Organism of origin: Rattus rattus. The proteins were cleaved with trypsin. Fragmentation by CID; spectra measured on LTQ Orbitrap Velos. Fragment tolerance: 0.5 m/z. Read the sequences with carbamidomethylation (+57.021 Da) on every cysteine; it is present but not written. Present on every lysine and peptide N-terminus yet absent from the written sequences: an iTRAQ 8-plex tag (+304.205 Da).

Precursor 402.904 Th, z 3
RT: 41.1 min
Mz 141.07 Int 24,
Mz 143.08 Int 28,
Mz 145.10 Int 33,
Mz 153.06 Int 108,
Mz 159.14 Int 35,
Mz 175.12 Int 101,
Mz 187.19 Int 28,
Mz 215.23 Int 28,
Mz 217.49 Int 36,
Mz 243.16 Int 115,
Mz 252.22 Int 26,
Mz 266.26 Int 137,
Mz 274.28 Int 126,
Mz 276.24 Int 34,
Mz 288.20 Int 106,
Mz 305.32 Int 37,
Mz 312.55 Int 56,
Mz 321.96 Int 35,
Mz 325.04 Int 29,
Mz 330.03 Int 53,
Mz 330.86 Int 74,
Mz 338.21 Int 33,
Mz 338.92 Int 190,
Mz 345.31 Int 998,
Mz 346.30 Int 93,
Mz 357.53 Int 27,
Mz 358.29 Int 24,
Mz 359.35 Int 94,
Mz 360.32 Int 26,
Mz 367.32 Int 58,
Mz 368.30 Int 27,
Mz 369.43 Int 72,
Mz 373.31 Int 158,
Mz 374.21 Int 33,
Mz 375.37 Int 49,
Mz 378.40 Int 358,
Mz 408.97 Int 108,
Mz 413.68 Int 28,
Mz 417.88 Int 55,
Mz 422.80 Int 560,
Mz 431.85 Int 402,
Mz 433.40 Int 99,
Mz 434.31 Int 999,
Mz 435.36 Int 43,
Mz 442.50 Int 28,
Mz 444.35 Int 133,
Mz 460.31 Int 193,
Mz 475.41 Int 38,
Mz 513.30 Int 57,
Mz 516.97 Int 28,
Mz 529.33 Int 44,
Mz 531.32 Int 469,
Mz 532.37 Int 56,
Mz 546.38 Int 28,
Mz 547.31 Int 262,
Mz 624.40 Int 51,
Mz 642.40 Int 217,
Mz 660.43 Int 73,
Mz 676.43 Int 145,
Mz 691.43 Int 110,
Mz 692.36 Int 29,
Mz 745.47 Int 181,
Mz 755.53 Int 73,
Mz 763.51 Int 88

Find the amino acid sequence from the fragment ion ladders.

The precursor sits at m/z 402.904 with charge 3+, so the neutral mass is 1205.690 Da.

y ladder, starting at 19.018 for water plus a proton, read from the C-terminus:
y1 175.12: +156.10 = R
y2 288.20: +113.08 = L/I
y3 345.31: +57.11 = G
y4 444.35: +99.04 = V
y5 531.32: +86.97 = S
y6 660.43: +129.11 = E
From the last y ion to the whole peptide (MH+): 546.27 = perhaps E + L/I, or N + Q, after taking off the terminal +304.21 (order unknown)

b-ion series, N-terminus onward, starting at 1.007 (a proton):
b1 434.31: +433.30 = E with the terminal +304.21
b2 547.31: +113.00 = L/I
b3 676.43: +129.12 = E
b4 763.51: +87.08 = S

Assigned peptide ELESVGIR, theoretical mass 1205.692 Da. These steps cannot tell L from I.

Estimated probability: 99%
Peak annotations: 175.12 -> y1; 288.20 -> y2; 345.31 -> y3; 444.35 -> y4; 531.32 -> y5; 266.26 -> y5 2+; 660.43 -> y6; 330.86 -> y6 2+; 434.31 -> b1; 547.31 -> b2; 274.28 -> b2 2+; 676.43 -> b3; 338.92 -> b3 2+; 763.51 -> b4; 431.85 -> b5 2+; 460.31 -> b6 2+; 642.40 -> y6-H2O; 378.40 -> y7-H2O 2+; 529.33 -> b2-H2O; 745.47 -> b4-H2O; 373.31 -> b4-H2O 2+; 422.80 -> b5-H2O 2+; 435.36 -> b1 isotope; 532.37 -> y5 isotope